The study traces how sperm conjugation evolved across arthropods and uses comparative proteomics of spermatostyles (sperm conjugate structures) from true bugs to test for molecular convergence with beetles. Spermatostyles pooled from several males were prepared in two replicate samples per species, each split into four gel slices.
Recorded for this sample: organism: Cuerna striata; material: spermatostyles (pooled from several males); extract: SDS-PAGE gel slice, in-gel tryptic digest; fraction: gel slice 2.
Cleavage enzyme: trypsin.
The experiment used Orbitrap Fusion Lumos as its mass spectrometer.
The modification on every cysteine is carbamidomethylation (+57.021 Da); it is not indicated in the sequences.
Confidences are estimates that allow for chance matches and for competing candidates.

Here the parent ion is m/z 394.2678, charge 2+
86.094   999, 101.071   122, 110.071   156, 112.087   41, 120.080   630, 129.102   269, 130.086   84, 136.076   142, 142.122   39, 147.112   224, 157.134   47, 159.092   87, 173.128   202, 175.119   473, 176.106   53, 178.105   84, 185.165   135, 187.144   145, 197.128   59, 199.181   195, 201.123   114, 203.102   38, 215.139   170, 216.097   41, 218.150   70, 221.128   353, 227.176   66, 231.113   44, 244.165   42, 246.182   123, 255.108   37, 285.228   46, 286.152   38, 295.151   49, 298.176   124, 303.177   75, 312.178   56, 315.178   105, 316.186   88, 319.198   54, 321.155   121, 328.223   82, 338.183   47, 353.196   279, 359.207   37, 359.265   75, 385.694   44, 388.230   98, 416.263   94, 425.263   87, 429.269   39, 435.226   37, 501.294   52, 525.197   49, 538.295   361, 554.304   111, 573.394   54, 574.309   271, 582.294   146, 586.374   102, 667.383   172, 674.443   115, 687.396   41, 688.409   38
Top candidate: ITTLLVK [confident, 99%]
Chemical formula: C37H70N8O10 | Monoisotopic mass: 786.5215 Da | Error: -0.6 ppm | Cleavages seen: 6 of 6 | Precursor neutral mass: 786.521 Da | Order not fixed by the main ion series: none
Peak labels:
y1 +K: 147.112
y2 +V: 246.182
y3 +L: 359.265
y5 +TL: 573.394
y6 +T: 674.443
b2 +IT: 215.139
b3 +T: 316.186
b4 +L: 429.269
y1-H2O: 129.102
y1-NH3: 130.086
b2-H2O: 197.128
b3-H2O: 298.176
a2: 187.144
int. TLL: 328.223